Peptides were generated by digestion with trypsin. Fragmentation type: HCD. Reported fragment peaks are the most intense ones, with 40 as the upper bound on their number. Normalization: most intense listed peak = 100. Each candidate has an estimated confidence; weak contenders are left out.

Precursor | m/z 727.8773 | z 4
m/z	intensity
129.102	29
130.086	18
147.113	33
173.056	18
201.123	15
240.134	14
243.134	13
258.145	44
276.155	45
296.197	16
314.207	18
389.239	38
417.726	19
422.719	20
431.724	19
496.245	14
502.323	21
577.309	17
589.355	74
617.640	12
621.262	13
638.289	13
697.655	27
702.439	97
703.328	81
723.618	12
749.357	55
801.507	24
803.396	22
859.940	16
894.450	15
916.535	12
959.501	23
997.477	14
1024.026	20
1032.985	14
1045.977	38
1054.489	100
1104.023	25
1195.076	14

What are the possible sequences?
1) [Carbamyl]-EYREKIETELRDIC[Carbamidomethyl]NDVLSLLEK - 0.99

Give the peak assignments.
147.113 y1; 276.155 y2; 389.239 y3; 502.323 y4; 589.355 y5; 702.439 y6; 801.507 y7; 916.535 y8; 959.501 y16²⁺; 1024.026 y17²⁺; 173.056 b1; 621.262 b4; 749.357 b5; 431.724 b6²⁺; 496.245 b7²⁺; 803.396 b12²⁺; 859.940 b13²⁺; 1054.489 b16²⁺; 703.328 b16³⁺; 1104.023 b17²⁺; 129.102 y1-H2O; 130.086 y1-NH3; 258.145 y2-H2O; 422.719 b6-H2O²⁺; 1045.977 b16-NH3²⁺; 1195.076 b19-H2O²⁺; 723.618 parent-NH3⁴⁺; 201.123 internal LS; 243.134 internal IE; 296.197 internal LSL-H2O; 314.207 internal LSL; 577.309 internal YREK

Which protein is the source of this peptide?
14-3-3 protein zeta/delta (YWHAZ, P63104), residues 81 to 103.

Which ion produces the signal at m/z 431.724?
Ion: b6²⁺. m/z: 431.724. Corresponds to the first 6 residues (EYREKI), charge 2+.

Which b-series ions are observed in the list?
b1, b4, b5, b6, b7, b12, b13, b16 and b17.

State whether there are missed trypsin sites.
The number of missed sites is 3: after R3, K5 and R11.